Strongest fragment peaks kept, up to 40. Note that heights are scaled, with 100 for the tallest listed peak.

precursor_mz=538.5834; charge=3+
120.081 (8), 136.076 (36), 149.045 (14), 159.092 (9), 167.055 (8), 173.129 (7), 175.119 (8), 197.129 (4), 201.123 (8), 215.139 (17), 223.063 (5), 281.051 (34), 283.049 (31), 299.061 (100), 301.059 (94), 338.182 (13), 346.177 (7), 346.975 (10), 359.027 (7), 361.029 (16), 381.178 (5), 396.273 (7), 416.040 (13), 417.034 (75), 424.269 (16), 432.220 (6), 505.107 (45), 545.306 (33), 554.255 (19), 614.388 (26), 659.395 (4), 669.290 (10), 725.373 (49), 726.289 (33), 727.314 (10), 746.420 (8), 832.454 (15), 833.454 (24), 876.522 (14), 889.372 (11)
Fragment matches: y1 +R at 175.119, y2 +Y at 338.182, y4 +SE at 554.255, y5 +D at 669.290, y7 +YG at 889.372, b4 at 424.269, b6 +WD at 725.373, a4 at 396.273, Y immonium at 136.076, W immonium at 159.092
Likeliest peptide: RPGIWDYGDSEYR
Assignment confidence: high
Modified residues: none
Formula: C72H100N20O23
Precursor error: +0.8 ppm
Intensity explained: 21%
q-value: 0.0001
Organism: Trichoplusia ni
Residues the ladder does not order: R1-I4, W5-D6, Y7-G8, S10-E11

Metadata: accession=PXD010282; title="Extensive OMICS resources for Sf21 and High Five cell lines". Species listed for the study: Spodoptera frugiperda and Trichoplusia ni. Experimental condition: strain: High Five; material: cells; extract: tryptic peptides, high pH reversed-phase prefractionated; method: MaxQuant Andromeda peak list, HCD FTMS. Digestion enzyme: trypsin. The peak lists were processed by MaxQuant, which moves fragments of known charge to their 1+ m/z.